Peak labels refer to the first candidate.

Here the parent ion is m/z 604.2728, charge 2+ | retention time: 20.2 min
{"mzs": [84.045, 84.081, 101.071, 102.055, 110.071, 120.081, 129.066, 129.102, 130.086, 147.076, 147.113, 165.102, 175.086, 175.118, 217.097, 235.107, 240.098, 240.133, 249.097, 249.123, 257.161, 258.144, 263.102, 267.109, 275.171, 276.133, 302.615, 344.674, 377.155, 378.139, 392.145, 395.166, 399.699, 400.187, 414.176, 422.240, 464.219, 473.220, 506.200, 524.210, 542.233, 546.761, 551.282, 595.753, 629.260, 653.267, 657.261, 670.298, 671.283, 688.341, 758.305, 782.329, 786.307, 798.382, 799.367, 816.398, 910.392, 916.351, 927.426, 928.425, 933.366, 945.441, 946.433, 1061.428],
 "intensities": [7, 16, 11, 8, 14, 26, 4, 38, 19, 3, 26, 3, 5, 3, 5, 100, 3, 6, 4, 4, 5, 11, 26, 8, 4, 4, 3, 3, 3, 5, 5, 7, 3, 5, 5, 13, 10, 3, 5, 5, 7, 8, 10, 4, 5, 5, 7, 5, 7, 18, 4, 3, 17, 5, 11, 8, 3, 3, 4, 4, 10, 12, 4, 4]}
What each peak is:
147.11 y1 +K
275.17 y2 +Q
422.24 y3 +F
551.28 y4 +E
688.34 y5 +H
344.67 y5^2
816.40 y6 +Q
945.44 y7 +E
473.22 y7^2
546.76 y8^2 +F
263.10 b2 +DF
392.15 b3 +E
657.26 b5 +QH
786.31 b6 +E
933.37 b7 +F
1061.43 b8 +Q
129.10 y1-H2O
130.09 y1-NH3
257.16 y2-H2O
258.14 y2-NH3
798.38 y6-H2O
799.37 y6-NH3
399.70 y6-H2O^2
400.19 y6-NH3^2
927.43 y7-H2O
464.22 y7-H2O^2
916.35 b7-NH3
235.11 a2
758.31 a6
595.75 prec-NH3^2
249.10 internal HE-H2O
267.11 internal HE
276.13 internal FQ
377.16 internal EQH-H2O
395.17 internal EQH
414.18 internal HEF
524.21 internal EQHE
542.23 internal FEQH
84.05 immonium E-H2O
84.08 immonium K-NH3
101.07 immonium Q
102.06 immonium E
110.07 immonium H
120.08 immonium F
928.43 y7-H2O+i
Candidate: DFEQHEFQK
Certainty: firm, 99%
Molecular formula: C54H74N14O18
Calculated mass: 1206.5306 Da
Share of listed intensity explained: 87%
Bonds covered: 8 of 8
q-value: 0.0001
Protein: Isochorismatase-like domain-containing protein (ASPBRDRAFT_66469, A0A1L9UFA3)
Stretches of unproven order: none

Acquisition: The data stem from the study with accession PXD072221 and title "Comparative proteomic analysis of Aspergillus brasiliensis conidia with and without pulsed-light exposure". The biological source of the sample is Aspergillus brasiliensis CBS 101740. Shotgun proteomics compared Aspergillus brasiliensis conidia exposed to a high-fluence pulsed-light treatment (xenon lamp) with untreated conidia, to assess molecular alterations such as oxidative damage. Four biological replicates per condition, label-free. Conditions of this sample: strain: CBS 101740; material: conidia; treatment: pulsed light; dose: 1.24 J/cm2. The peptides come from proteins digested with trypsin. Instrument for these spectra: Q Exactive HF.